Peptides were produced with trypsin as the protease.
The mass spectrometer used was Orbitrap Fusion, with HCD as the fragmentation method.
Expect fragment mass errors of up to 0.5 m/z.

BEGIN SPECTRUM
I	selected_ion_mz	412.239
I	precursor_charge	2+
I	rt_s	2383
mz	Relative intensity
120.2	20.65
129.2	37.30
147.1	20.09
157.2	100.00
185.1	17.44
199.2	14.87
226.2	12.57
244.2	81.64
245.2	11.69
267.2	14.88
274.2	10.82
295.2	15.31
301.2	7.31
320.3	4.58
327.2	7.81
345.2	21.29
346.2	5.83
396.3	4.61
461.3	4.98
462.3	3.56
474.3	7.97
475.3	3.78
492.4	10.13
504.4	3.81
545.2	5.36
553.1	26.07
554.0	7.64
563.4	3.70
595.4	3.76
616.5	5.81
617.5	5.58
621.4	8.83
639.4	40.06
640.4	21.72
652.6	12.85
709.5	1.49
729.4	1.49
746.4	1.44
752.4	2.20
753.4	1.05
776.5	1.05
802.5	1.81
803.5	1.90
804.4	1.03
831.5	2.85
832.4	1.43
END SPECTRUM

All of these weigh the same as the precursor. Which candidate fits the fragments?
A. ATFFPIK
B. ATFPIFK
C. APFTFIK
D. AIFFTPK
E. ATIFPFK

Candidate D. Looking at matched b and y ions, we get 4 for A, 4 for B, 2 for C, 8 for D and 2 for E.

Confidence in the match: 99%
Assignments: 120.2 -> Imm-F; 129.2 -> y1-H2O; 147.1 -> y1; 157.2 -> a2; 185.1 -> b2; 226.2 -> y2-H2O; 244.2 -> y2; 320.3 -> y5^2+; 327.2 -> y3-H2O; 345.2 -> y3; 461.3 -> b4-H2O; 474.3 -> y4-H2O; 492.4 -> y4; 621.4 -> y5-H2O; 639.4 -> y5; 640.4 -> y5 iso1; 752.4 -> y6; 753.4 -> y6 iso1